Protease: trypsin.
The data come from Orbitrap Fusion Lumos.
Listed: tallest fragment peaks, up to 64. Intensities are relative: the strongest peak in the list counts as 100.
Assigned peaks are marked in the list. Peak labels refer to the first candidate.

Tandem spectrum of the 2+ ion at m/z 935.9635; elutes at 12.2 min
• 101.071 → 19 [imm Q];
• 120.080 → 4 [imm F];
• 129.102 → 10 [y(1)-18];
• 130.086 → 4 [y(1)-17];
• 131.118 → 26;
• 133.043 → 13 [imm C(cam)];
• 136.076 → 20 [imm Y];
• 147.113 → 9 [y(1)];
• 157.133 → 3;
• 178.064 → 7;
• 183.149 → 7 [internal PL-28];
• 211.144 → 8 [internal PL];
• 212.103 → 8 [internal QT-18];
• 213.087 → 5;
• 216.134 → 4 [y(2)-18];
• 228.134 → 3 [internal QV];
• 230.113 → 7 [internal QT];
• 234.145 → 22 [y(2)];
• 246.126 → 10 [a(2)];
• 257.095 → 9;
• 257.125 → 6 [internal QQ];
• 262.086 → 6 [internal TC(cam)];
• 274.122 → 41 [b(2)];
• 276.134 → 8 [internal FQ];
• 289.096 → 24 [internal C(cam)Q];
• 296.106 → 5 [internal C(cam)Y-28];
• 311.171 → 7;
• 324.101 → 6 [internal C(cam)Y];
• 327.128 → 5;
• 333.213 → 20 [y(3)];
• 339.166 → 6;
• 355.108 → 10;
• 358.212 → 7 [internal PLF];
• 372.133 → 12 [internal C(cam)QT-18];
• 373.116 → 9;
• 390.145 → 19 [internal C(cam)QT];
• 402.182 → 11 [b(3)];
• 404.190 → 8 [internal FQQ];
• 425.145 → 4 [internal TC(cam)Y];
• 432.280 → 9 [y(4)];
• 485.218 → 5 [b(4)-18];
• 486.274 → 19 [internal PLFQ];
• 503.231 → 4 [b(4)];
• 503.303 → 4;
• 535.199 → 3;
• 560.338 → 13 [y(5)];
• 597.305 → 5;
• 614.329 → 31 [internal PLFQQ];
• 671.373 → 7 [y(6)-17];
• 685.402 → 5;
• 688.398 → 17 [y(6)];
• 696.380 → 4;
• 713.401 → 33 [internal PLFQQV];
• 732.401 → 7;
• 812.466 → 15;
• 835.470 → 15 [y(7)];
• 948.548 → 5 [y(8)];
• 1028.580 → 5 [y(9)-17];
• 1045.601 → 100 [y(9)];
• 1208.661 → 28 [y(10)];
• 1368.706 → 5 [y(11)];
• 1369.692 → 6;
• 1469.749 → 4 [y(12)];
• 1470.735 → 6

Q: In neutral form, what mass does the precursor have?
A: 1869.912 Da. Working: subtract the proton mass 1.00728 from the m/z, then multiply by 2.

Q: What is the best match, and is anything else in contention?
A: LC(cam)QTC(cam)YPLFQQVVSK, near certain

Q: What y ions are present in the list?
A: y1, y2, y3, y4, y5, y6, y7, y8, y9, y10, y11 and y12.